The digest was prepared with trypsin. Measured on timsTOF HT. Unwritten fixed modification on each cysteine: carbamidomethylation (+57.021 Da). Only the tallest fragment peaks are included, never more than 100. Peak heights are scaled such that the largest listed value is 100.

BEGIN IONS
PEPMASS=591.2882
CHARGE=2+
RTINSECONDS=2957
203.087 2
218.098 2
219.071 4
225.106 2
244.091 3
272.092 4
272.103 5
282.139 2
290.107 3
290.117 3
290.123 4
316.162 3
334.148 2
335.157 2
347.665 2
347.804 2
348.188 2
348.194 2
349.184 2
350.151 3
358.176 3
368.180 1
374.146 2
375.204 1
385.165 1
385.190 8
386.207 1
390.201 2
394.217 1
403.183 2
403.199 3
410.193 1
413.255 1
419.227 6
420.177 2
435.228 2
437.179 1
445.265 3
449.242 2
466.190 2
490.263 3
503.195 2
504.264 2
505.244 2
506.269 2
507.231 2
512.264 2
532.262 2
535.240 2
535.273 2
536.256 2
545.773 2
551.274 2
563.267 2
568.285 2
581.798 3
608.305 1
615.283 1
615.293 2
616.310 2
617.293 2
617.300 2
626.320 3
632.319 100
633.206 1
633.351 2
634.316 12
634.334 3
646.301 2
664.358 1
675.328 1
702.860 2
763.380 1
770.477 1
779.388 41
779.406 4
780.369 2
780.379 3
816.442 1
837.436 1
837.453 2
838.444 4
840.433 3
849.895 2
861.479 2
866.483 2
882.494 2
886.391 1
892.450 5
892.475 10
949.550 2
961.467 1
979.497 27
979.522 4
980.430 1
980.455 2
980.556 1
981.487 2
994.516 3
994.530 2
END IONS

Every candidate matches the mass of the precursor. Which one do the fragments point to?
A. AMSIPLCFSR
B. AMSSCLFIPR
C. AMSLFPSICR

C = AMSLFPSICR. Series b and y, matched ions: 8 for A, 5 for B and 10 for C.

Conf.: very high
Annotated peaks: 535.273 is y4 | 632.319 is y5 | 779.388 is y6 | 390.201 is y6^2 | 892.475 is y7 | 979.497 is y8 | 490.263 is y8^2 | 203.087 is b2 | 290.117 is b3 | 403.199 is b4 | 615.293 is y5-NH3 | 272.103 is b3-H2O | 385.190 is b4-H2O | 532.262 is b5-H2O | 375.204 is a4 | 348.194 is int(SLF)